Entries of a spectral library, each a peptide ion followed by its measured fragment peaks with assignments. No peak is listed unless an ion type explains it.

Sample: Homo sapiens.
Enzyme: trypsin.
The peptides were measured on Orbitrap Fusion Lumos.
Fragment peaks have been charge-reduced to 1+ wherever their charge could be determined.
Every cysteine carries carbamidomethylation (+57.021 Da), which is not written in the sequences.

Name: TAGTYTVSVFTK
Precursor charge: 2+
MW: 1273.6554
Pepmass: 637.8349
	120.081 (I=2) imm. F
	129.102 (I=5) y1-H2O
	131.081 (I=3) int(GT-CO)
	136.075 (I=14) imm. Y
	145.097 (I=52) a2
	147.113 (I=3) y1
	159.076 (I=4) int(GT)
	173.092 (I=44) b2
	230.113 (I=7) b3
	247.143 (I=4) int(VF)
	248.160 (I=4) y2
	265.118 (I=3) int(TY)
	313.150 (I=12) b4-H2O
	331.161 (I=8) b4
	348.190 (I=5) int(VFT)
	395.227 (I=15) y3
	476.212 (I=3) b5-H2O
	494.296 (I=3) y4
	578.301 (I=2) y11-H2O^2+
	581.328 (I=21) y5
	680.397 (I=18) y6
	781.445 (I=67) y7
	944.508 (I=68) y8
	1045.556 (I=15) y9
	1084.567 (I=27) y10-H2O
	1102.576 (I=100) y10
P(correct): 99%

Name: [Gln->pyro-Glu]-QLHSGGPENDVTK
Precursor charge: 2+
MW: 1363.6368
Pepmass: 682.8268
	110.071 (I=18) imm. H
	129.102 (I=63) y1-H2O
	147.113 (I=35) y1
	248.161 (I=40) y2
	362.182 (I=48) b3
	449.213 (I=14) b4
	563.255 (I=34) b6
	570.768 (I=29) y11^2+
	916.434 (I=34) y9
	1003.470 (I=100) y10
	1018.422 (I=48) b10
	1117.488 (I=35) b11
P(correct): 99%